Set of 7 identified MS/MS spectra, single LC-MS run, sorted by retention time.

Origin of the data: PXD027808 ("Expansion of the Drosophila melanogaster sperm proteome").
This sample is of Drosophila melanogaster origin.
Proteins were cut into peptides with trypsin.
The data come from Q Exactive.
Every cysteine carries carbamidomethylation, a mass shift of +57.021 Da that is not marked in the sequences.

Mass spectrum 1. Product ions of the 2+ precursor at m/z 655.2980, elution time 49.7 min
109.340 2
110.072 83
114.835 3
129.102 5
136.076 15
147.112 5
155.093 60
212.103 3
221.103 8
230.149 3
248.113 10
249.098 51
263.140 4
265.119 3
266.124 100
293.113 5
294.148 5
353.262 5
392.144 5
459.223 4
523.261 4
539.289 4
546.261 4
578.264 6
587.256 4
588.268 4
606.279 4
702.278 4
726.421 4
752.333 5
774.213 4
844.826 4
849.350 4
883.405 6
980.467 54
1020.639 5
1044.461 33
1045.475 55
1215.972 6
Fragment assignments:
147.112: y_1 +K
294.148: y_2 +M(ox)
1044.461: y_8
266.124: b_2 +HQ
129.102: y_1-H2O
230.149: y_2-CH4SO
980.467: y_8-CH4SO
578.264: y_9-NH3(2+)
248.113: b_2-H2O
249.098: b_2-NH3
265.119: internal EY-CO
293.113: internal EY
392.144: internal FDE
459.223: internal PVFD
588.268: internal PVFDE
110.072: Imm-H
136.076: Imm-Y
Leading candidate: HQPVFDEYM(ox)K
Estimated probability: 0.90
Runners-up: none

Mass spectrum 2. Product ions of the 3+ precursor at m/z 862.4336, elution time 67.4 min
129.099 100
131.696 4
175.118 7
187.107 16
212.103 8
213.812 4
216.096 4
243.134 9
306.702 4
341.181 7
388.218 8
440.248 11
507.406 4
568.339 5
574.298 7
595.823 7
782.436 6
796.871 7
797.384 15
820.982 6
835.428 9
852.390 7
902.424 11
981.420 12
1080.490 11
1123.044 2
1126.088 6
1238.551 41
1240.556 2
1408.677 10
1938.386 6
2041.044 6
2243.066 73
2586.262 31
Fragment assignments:
388.218: y_4
574.298: y_5 +W
852.390: y_7 +DY
981.420: y_8 +E
1080.490: y_9 +V
1238.551: y_11 +GT
1408.677: y_13 +GL
796.871: y_15(2+) +PS
902.424: y_17(2+) +PN
2243.066: y_21
440.248: b_4
782.436: b_7 +DKV
187.107: a_2
212.103: internal PN
341.181: internal KPD
Leading candidate: DVKPDKVPNPSGLGTVEDYWGPSK
Estimated probability: 0.90
Runners-up: none

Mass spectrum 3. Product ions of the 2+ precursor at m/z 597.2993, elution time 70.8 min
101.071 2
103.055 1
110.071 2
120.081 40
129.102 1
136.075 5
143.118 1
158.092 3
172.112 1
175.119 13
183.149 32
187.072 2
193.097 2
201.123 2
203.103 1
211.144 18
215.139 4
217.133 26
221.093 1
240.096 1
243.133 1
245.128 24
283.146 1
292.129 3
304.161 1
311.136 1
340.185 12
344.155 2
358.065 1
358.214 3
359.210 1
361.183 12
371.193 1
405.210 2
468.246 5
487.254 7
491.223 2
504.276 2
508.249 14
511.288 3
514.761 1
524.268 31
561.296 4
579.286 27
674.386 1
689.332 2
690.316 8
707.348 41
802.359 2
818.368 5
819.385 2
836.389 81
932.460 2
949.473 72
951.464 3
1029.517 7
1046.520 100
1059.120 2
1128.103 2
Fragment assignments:
175.119: y_1 +R
304.161: y_2 +E
361.183: y_3 +G
508.249: y_4 +F
579.286: y_5 +A
707.348: y_6 +Q
836.389: y_7 +E
949.473: y_8 +L
1046.520: y_9 +P
245.128: b_2 +FP
358.214: b_3 +L
487.254: b_4 +E
158.092: y_1-NH3
344.155: y_3-NH3
491.223: y_4-NH3
689.332: y_6-H2O
690.316: y_6-NH3
514.761: y_9-H2O(2+)
217.133: a_2
183.149: internal PL-CO
187.072: internal GE
211.144: internal PL
215.139: internal LE-CO
243.133: internal LE
340.185: internal PLE
371.193: internal LEQ
468.246: internal PLEQ
101.071: Imm-Q
120.081: Imm-F
Leading candidate: FPLEQAFGER
Estimated probability: 0.99
Runners-up: none

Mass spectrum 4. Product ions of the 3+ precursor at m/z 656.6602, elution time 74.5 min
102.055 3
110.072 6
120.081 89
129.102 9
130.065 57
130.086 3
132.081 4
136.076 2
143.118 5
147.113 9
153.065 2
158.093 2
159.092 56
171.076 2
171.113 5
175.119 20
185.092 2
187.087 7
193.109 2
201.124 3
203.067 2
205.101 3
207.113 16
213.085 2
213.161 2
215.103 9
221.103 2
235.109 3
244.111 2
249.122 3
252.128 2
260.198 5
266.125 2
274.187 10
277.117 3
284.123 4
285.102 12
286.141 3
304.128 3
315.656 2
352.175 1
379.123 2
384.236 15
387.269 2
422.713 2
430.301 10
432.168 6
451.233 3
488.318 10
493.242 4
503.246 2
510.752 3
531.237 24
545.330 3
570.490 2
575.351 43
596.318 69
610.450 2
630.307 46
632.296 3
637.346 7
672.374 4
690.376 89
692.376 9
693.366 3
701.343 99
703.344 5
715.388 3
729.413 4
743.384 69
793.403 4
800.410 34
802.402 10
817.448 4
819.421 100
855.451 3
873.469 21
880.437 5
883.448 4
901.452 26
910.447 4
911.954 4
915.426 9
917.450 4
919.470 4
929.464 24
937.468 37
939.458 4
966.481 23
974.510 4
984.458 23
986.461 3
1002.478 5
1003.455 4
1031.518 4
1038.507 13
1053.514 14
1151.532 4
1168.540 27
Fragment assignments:
175.119: y_1 +R
274.187: y_2 +V
387.269: y_3 +I
488.318: y_4 +T
575.351: y_5 +S
690.376: y_6 +D
819.421: y_7 +E
966.481: y_8 +F
1053.514: y_9 +S
1168.540: y_10 +D
285.102: b_2 +HM(ox)
432.168: b_3 +F
531.237: b_4 +V
266.125: b_4(2+)
630.307: b_5 +V
315.656: b_5(2+)
701.343: b_6 +A
800.410: b_7 +V
915.426: b_8 +D
1002.478: b_9 +S
158.093: y_1-NH3
672.374: y_6-H2O
802.402: y_7-NH3
1151.532: y_10-NH3
221.103: b_2-CH4SO
637.346: b_6-CH4SO
984.458: b_9-H2O
503.246: a_4
143.118: internal VA-CO
171.113: internal VA
203.067: internal DS
207.113: internal SF-CO
213.161: internal IV
215.103: internal VD
235.109: internal SF
249.122: internal FE-CO
277.117: internal FE
286.141: internal AVD
102.055: Imm-E
110.072: Imm-H
120.081: Imm-F
Leading candidate: HM(ox)FVVAVDSFEDSTIVR
Estimated probability: 0.90
Runners-up: none

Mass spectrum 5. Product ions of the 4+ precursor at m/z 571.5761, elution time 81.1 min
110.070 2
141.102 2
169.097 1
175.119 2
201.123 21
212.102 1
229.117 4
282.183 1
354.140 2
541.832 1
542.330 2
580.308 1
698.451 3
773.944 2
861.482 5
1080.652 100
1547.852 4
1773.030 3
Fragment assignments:
175.119: y_1 +R
698.451: y_6
1080.652: y_9 +PRE
773.944: y_13(2+)
1773.030: y_15 +LL
229.117: b_2 +DL
201.123: a_2
141.102: internal PA-CO
169.097: internal PA
212.102: internal NP
282.183: internal PAL
354.140: internal HTD
110.070: Imm-H
Leading candidate: DLNPALLLHTDPREPILSIR
Estimated probability: 0.90
Runners-up: none

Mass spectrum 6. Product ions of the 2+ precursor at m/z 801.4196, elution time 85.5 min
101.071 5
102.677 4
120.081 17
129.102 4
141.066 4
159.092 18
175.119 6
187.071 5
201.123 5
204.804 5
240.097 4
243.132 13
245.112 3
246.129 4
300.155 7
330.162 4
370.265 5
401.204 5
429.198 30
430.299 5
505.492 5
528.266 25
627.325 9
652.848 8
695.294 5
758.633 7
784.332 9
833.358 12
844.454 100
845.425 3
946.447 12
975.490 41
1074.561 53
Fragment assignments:
844.454: y_8
975.490: y_9 +M
1074.561: y_10 +V
187.071: b_2 +AD
300.155: b_3 +L
429.198: b_4 +E
528.266: b_5 +V
627.325: b_6 +V
129.102: y_1-H2O
401.204: a_4
243.132: internal LE
Leading candidate: ADLEVVMPMIDAAVK
Estimated probability: 0.90
Runners-up: none

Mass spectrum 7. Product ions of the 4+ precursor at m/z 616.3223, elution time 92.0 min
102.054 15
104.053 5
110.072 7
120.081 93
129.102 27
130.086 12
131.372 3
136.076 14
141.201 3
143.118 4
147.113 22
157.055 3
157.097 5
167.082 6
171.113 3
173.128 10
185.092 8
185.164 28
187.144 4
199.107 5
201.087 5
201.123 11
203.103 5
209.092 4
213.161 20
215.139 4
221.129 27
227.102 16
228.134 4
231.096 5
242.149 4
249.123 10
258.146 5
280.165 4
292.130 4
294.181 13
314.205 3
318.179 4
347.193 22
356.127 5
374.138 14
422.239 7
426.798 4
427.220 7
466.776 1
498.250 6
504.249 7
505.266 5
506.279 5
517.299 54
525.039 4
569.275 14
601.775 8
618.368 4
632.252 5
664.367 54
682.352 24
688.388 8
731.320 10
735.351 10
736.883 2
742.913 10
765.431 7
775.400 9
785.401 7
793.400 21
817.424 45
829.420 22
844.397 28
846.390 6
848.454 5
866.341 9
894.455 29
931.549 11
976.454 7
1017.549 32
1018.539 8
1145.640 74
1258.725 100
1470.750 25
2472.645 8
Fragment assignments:
147.113: y_1 +K
347.193: y_3 +AE
517.299: y_5 +GL
664.367: y_6 +F
793.400: y_7 +E
894.455: y_8 +T
249.123: b_2 +TF
632.252: b_5 +MDH
731.320: b_6 +V
844.397: b_7 +L
129.102: y_1-H2O
130.086: y_1-NH3
258.146: y_2-H2O
775.400: y_7-H2O
736.883: y_14-H2O(2+)
221.129: a_2
242.149: internal GLA
318.179: internal FGL
427.220: internal PSIE
102.054: Imm-E
104.053: Imm-M
110.072: Imm-H
120.081: Imm-F
Leading candidate: TFMDHVLKPSIEAVTEFGLAEK
Estimated probability: 0.90
Runners-up: none